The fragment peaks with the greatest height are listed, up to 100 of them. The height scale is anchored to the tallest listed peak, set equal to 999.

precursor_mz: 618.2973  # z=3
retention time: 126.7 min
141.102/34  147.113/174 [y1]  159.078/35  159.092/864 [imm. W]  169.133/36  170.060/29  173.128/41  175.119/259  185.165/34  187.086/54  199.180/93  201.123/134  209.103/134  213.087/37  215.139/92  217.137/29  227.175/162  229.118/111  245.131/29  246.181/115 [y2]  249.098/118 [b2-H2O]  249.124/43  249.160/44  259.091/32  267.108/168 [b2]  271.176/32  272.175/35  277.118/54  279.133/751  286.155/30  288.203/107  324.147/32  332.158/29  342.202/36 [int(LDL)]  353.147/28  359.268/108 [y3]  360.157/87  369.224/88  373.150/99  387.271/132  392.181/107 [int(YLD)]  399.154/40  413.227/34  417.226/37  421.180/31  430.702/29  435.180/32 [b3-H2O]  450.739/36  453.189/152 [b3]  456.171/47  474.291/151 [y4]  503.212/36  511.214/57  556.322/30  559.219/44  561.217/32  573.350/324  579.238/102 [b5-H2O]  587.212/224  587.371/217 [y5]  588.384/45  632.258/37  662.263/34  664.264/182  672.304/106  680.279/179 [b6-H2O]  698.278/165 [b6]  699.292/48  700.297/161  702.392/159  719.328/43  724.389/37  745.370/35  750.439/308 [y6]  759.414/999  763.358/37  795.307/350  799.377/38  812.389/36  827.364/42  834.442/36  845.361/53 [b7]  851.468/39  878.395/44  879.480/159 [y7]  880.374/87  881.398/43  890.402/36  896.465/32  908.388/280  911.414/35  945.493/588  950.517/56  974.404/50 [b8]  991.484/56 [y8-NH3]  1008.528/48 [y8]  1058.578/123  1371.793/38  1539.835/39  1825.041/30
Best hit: EHWSGTFEEYLDLVK
P(correct): 99%
Other possibilities: none
Modified residues: none
Molecular formula: C86H121N19O27
Monoisotopic mass: 1851.8679 Da
Mass error: +1.2 ppm
Backbone bonds with an ion: 11 of 14
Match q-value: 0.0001

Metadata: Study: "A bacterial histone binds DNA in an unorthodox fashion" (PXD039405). Sample details: organism: Bdellovibrio bacteriovorus; material: cells; extract: whole cell extract; method: Q Exactive, HCD, 120 min gradient. The digestion used trypsin. Method used for fragmentation: HCD.